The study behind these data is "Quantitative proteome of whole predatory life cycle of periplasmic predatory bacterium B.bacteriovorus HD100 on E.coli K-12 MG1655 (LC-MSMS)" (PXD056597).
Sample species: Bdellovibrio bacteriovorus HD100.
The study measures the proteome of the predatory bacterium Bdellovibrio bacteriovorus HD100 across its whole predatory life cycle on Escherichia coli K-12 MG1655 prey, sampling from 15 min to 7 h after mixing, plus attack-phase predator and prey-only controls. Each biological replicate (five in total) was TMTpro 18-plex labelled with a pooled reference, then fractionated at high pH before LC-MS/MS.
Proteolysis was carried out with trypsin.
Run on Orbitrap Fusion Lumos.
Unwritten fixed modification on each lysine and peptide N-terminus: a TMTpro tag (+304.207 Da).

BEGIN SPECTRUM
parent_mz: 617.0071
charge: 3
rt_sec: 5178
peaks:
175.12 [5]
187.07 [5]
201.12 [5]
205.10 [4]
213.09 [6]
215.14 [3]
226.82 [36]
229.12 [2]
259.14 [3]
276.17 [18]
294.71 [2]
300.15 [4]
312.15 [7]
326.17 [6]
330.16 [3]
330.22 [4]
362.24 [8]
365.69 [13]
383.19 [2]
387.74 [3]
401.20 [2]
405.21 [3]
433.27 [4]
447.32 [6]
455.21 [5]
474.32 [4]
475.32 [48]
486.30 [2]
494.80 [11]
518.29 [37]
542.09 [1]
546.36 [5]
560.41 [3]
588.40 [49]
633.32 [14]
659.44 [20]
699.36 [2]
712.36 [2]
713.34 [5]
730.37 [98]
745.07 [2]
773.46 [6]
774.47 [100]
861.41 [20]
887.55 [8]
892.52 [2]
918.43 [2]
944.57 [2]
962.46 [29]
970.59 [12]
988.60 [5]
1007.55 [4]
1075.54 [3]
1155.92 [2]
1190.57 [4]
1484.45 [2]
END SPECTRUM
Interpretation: GLIADITMPDLETR
Estimated confidence: firm
Monoisotopic mass: 1847.9987 Da
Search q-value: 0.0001
Source protein: Chromosomal replication initiator protein DnaA (dnaA, Q6MRS1)
Organism: Bdellovibrio bacteriovorus
Measured neutral mass: 1847.999 Da
Residues whose order the peaks leave open: none
Assigned peaks: 774.47 (b5); 730.37 (y6); 588.40 (b3); 475.32 (b2); 518.29 (y4); 962.46 (y8); 861.41 (y7); 659.44 (b4); 276.17 (y2); 633.32 (y5); 365.69 (y6 2+); 970.59 (b7-H2O); 362.24 (b1); 887.55 (b6); 312.15 (int. DIT-H2O); 447.32 (a2); 326.17 (int. PDL); 213.09 (int. PD); 175.12 (y1); 988.60 (b7); 187.07 (int. AD); 455.21 (int. PDLE); 201.12 (int. DI-CO); 713.34 (y6-NH3); 300.15 (int. IAD); 1190.57 (y10); 330.16 (int. DIT); 560.41 (a3); 1075.54 (y9); 259.14 (y2-NH3); 405.21 (y3); 215.14 (int. IT); 401.20 (int. ADIT); 712.36 (y6-H2O); 229.12 (int. DI)